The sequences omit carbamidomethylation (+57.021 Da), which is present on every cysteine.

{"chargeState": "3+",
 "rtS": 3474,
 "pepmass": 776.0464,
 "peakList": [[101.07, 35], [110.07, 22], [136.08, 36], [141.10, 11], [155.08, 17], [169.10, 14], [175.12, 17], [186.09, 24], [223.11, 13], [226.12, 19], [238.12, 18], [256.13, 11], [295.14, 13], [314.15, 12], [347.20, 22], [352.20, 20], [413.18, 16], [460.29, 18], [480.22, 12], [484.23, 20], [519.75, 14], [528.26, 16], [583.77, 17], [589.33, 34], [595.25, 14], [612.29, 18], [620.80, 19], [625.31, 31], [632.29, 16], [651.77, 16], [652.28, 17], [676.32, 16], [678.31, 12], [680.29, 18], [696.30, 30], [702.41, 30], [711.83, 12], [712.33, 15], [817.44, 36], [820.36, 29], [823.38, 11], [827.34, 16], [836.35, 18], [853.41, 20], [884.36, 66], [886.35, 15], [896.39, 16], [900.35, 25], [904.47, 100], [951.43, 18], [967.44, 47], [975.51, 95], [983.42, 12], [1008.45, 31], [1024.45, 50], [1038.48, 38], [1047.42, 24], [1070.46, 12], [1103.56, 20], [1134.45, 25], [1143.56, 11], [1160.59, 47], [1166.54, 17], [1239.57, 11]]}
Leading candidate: VM[+15.9949]IHQPMGGAQGQASDIEITAR
P(correct): 0.95
Lower-ranked matches: none
PTMs: oxidation on M2; Elemental formula: C96H160N30O33S2; Calculated mass: 2325.1206 Da; Intensity explained: 49%; Cleavages seen: 13 of 21; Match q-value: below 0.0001; Measured neutral mass: 2325.117 Da; Order not fixed by the main ion series: V1-Q5, P6-M7, E18-I19, T20-A21
Matched peaks: 175.12 (y1); 347.20 (y3); 589.33 (y5); 702.41 (y6); 817.44 (y7); 904.47 (y8); 975.51 (y9); 1103.56 (y10); 1160.59 (y11); 625.31 (b5); 853.41 (b7); 484.23 (b9++); 1038.48 (b10); 519.75 (b10++); 1166.54 (b11); 583.77 (b11++); 612.29 (b12++); 676.32 (b13++); 711.83 (b14++); 1143.56 (y11-NH3); 186.09 (internal QG); 226.12 (internal QP); 314.15 (internal QGQ); 101.07 (imm Q); 110.07 (imm H); 712.33 (b14++ 13C)
Probable second peptide in the scan: TLHPDNM[+15.9949]AAGPASYGMTDTM[+15.9949]GR, charge 3, m/z 776.00; its peaks: 352.20 (b3); 480.22 (y4); 595.25 (y5); 696.30 (y6); 827.34 (y7); 884.36 (y8); 896.39 (b8); 967.44 (b9); 1024.45 (b10); 1047.42 (y9); 1134.45 (y10)

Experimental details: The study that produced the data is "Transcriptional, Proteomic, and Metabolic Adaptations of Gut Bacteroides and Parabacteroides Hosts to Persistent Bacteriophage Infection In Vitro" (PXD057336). Proteins were digested with trypsin. For these measurements the instrument was Orbitrap Exploris 480 and fragmentation was done by HCD.